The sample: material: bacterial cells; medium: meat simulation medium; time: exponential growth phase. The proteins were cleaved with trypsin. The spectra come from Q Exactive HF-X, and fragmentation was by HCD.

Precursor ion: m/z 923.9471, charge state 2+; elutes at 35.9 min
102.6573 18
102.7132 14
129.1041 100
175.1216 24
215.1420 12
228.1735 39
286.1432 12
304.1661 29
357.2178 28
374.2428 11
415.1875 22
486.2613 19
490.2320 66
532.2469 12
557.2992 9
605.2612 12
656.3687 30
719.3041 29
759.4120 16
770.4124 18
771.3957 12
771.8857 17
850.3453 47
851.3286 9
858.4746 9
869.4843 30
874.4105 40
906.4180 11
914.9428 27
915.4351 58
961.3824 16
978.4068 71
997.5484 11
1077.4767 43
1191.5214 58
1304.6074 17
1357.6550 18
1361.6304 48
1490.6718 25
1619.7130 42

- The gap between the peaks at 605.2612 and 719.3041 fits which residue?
  The gap amounts to 114.0429; the matching residue is asparagine (N) at residue mass 114.0429.

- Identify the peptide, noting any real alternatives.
  VKEEGLNVQMNDGEER [confident]

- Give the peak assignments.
  y1+ = 175.1216 | b2+ = 228.1735 | y2+ = 304.1661 | b3+ = 357.2178 | b4+ = 486.2613 | y4+ = 490.2320 | y5+ = 605.2612 | b6+ = 656.3687 | y6+ = 719.3041 | b7+ = 770.4124 | y7+ = 850.3453 | b8+ = 869.4843 | y15++ = 874.4105 | precursor-H2O++ = 914.9428 | precursor-NH3++ = 915.4351 | y8-NH3+ = 961.3824 | y8+ = 978.4068 | b9+ = 997.5484 | y9+ = 1077.4767 | y10+ = 1191.5214 | y11+ = 1304.6074 | b12+ = 1357.6550 | y12+ = 1361.6304 | y13+ = 1490.6718 | y14+ = 1619.7130